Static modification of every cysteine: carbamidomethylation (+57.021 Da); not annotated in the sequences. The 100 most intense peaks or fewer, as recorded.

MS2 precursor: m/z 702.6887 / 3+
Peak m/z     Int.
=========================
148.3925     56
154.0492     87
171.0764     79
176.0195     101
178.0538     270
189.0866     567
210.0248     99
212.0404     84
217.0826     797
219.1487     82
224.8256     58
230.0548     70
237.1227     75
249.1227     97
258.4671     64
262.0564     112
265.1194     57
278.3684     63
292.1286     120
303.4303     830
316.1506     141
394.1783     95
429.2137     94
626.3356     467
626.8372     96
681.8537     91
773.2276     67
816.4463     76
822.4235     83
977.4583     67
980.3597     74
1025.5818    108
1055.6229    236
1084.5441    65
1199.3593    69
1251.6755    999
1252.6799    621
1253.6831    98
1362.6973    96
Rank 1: SEVFTYQPEADNTLHVKK
Assignment confidence: 0.90
Elemental formula: C94H144N24O31; Monoisotopic mass: 2105.0429 Da; Mass error: +0.6 ppm; Intensity explained: 61%; Cleavages seen: 5 of 17; Source protein: Nucleolar protein 58 (Dvir\GJ17567, B4LRP1); Position in protein: 424-441; Species: Drosophila virilis; Order not fixed by the main ion series: S1-E2, T5-Q7, P8-E9, A10-K18
Ion assignments: a2 at 189.0866; b2 at 217.0826; internal TY-CO at 237.1227; internal FT at 249.1227; internal TY at 265.1194; internal YQ at 292.1286; b3 at 316.1506; y11^2 at 626.3356; y11^2 isotope at 626.8372; y12-NH3^2 at 681.8537; y14^2 at 822.4235; y9 at 1025.5818; y11 at 1251.6755; y11 isotope at 1252.6799; y11 2nd isotope at 1253.6831; y12-NH3 at 1362.6973

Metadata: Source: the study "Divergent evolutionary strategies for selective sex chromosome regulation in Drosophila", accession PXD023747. The biological source of the sample is Drosophila virilis. Experimental condition: treatment: FLAG pull-down of MSL2vir-FLAG; extract: anti-FLAG affinity purification, on-bead tryptic digest. The peptides come from proteins digested with trypsin. Instrument used: Q Exactive HF. Fragmentation used: HCD.